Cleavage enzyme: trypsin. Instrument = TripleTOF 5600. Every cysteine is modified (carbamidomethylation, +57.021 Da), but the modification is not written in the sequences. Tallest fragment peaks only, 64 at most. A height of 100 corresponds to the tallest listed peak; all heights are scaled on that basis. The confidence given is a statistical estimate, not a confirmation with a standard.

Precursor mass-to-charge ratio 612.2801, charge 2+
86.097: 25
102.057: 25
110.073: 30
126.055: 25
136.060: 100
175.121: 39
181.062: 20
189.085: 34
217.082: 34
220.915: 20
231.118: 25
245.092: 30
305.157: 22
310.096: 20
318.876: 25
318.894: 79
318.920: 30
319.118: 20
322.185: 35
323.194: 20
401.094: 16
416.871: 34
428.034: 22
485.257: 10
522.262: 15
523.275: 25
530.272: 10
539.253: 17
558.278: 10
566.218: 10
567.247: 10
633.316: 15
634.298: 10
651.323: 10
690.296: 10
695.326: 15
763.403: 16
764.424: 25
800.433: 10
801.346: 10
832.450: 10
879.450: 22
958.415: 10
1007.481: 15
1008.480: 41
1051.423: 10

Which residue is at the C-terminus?
R (arginine).

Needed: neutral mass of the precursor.
1222.546 Da, from (m/z − 1.00728) × 2.

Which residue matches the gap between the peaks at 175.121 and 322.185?
The step is 147.064; phenylalanine (F) has residue mass 147.068 and matches it.

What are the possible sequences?
1) SEEDIQAEFR - 99%

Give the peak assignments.
* 175.121 = y1
* 322.185 = y2
* 189.085 = a2
* 217.082 = b2
* 86.097 = imm. L/I
* 305.157 = y2-NH3
* 763.403 = y6
* 522.262 = y4
* 1007.481 = y8